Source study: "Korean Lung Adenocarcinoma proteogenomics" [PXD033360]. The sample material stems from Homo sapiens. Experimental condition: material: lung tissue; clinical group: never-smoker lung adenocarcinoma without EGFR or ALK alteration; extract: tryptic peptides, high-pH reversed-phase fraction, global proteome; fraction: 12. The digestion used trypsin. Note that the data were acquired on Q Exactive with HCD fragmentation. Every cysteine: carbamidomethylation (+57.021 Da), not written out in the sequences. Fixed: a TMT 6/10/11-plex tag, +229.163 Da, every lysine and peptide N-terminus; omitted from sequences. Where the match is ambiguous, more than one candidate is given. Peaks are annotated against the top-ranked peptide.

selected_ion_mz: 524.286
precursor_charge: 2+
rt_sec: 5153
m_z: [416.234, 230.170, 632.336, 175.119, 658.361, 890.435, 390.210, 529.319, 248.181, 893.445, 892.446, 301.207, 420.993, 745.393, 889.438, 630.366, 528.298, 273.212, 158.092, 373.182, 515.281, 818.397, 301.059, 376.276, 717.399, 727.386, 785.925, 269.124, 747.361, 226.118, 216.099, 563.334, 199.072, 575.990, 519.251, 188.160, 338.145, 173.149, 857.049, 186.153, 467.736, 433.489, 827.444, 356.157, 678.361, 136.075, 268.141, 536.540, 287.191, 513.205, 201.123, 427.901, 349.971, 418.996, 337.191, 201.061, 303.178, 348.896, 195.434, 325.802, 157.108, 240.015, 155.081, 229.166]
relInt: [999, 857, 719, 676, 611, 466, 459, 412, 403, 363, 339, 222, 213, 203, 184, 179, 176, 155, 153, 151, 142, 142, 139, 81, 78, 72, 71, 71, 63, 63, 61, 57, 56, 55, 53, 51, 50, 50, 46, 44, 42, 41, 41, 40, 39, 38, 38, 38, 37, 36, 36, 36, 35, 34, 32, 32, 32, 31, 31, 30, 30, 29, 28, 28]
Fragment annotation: 175.119 [y1 +R], 303.178 [y2 +Q], 390.210 [y3 +S], 519.251 [y4 +E], 632.336 [y5 +L], 747.361 [y6 +D], 301.207 [b1 +A], 416.234 [b2 +D], 529.319 [b3 +L], 658.361 [b4 +E], 745.393 [b5 +S], 157.108 [y1-18], 158.092 [y1-17], 373.182 [y3-17], 727.386 [b5-18], 273.212 [a1], 630.366 [a4], 717.399 [a5], 515.281 [precursor-18^2+], 216.099 [internal SQ], 230.170 [cleaved tag]
Putative IDs:
1. ADLESQR (high)
Theoretical neutral mass: 1046.5559 Da | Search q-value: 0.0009 | Stretches of unproven order: none